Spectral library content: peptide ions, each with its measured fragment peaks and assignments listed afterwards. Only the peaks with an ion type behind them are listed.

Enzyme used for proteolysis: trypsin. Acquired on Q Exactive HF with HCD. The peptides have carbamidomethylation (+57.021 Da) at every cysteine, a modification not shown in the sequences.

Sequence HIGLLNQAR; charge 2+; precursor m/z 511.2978
110.072(49) H immonium
175.119(19) y_1
223.155(84) a_2
251.150(38) b_2
601.339(6) y_5
771.446(100) y_7
884.534(28) y_8
Conf.: fairly confident